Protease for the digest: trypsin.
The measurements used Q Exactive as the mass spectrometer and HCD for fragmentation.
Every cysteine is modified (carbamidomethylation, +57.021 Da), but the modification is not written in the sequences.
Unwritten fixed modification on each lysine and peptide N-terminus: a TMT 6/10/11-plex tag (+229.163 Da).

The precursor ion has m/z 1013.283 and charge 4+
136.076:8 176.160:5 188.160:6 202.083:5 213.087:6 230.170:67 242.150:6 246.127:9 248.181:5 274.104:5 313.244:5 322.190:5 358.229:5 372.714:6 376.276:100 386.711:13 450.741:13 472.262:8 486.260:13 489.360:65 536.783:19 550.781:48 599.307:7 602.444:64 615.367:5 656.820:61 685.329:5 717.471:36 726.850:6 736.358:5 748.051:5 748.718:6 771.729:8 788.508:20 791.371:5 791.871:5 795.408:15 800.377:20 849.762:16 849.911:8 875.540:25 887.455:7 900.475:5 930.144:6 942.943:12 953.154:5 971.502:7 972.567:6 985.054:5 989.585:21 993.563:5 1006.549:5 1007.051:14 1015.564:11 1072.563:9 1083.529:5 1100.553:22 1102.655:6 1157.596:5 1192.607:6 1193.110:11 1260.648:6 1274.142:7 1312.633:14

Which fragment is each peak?
136.076: imm Y, 202.083: int NS, 213.087: int PD, 230.170: intact tag, 242.150: int LQ, 274.104: int DGT, 322.190: b3++, 358.229: b1, 376.276: y1, 386.711: b4++, 450.741: b5++, 486.260: b6++, 489.360: y2, 550.781: b7++, 599.307: b8++, 602.444: y3, 615.367: int ADKA, 656.820: b9++, 685.329: b10++, 717.471: y4, 726.850: b11-H2O++, 748.051: b16+++, 771.729: b17+++, 788.508: y5, 791.371: b12-H2O++, 791.871: b12-NH3++, 795.408: b18+++, 800.377: b12++, 849.762: b19+++, 849.911: b13++, 875.540: y6, 887.455: b20+++, 900.475: b5, 930.144: b21+++, 942.943: b15++, 971.502: b6, 989.585: y7, 1072.563: a7, 1083.529: b7-NH3, 1100.553: b7, 1192.607: b18++, 1193.110: b18++ M+1, 1274.142: b19++, 1312.633: b9

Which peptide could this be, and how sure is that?
QREEQAEPDGTEVADKAAYLQCLNSADLLK - 99%

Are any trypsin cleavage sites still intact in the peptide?
The count is 2, after R2 and K16.

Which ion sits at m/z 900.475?
Ion b5 is the peak at m/z 900.475: the first 5 residues (QREEQ), charge 1+.

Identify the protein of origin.
Myosin-8 (Myh8, P13542), residues 371 to 400.